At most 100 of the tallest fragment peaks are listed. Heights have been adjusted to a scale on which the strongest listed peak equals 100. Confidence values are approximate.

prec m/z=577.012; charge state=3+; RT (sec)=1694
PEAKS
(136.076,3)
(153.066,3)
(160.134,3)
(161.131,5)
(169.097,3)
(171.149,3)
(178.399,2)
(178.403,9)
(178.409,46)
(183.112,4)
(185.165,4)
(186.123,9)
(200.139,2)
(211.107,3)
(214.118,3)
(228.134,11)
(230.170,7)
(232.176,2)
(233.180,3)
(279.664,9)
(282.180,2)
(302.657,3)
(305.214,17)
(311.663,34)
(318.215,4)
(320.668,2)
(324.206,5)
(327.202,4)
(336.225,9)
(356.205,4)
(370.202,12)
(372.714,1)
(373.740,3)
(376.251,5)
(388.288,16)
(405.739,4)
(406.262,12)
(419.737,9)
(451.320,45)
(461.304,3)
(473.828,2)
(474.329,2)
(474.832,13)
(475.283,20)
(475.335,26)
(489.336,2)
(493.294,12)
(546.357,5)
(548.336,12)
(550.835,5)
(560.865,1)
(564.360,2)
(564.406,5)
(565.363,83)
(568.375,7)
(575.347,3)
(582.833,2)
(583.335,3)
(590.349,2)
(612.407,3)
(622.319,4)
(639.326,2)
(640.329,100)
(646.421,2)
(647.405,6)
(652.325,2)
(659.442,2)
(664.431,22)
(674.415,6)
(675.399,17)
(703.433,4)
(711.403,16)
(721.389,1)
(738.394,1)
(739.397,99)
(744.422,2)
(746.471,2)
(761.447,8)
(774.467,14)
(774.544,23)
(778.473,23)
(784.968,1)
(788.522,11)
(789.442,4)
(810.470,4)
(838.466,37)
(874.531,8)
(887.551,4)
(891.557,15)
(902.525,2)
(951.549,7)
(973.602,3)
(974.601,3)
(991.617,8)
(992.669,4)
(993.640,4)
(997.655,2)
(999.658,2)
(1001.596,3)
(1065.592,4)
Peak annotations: 451.320 is y1, 565.363 is y2, 664.431 is y3, 778.473 is y4, 891.557 is y5, 406.262 is b1, 493.294 is b2, 640.329 is b3, 739.397 is b4, 838.466 is b5, 951.549 is b6, 1065.592 is b7, 548.336 is y2-NH3, 646.421 is y3-H2O, 647.405 is y3-NH3, 324.206 is y3-NH3(2+), 761.447 is y4-NH3, 874.531 is y5-NH3, 973.602 is y6-NH3, 475.283 is b2-H2O, 622.319 is b3-H2O, 675.399 is b4-CH4SO, 721.389 is b4-H2O, 774.467 is b5-CH4SO, 887.551 is b6-CH4SO, 1001.596 is b7-CH4SO, 711.403 is a4, 810.470 is a5, 186.123 is NV-CO internal, 200.139 is LN-CO internal, 214.118 is NV internal, 228.134 is LN internal, 327.202 is VLN internal, 305.214 is whole tag, 974.601 is y6-NH3 13C
Candidates:
1) (tmtpro)-TSM(ox)VVLNVNK(tmtpro) [0.99]
Bond coverage: 9 of 9
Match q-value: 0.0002
From protein: Supervillin (SVIL, O95425)
Residues: 1910-1919
Observed mass: 1728.014 Da
Residues whose order the peaks leave open: none

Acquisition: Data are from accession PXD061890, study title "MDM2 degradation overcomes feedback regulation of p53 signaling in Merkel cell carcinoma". Sample source (organism): Homo sapiens. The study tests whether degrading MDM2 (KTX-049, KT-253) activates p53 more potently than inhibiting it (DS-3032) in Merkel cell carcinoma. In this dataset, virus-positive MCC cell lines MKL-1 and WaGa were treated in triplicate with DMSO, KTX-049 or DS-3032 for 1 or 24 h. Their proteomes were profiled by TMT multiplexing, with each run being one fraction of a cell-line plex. Protein digestion was performed with trypsin. Fragmentation: HCD; instrument: Orbitrap Fusion Lumos.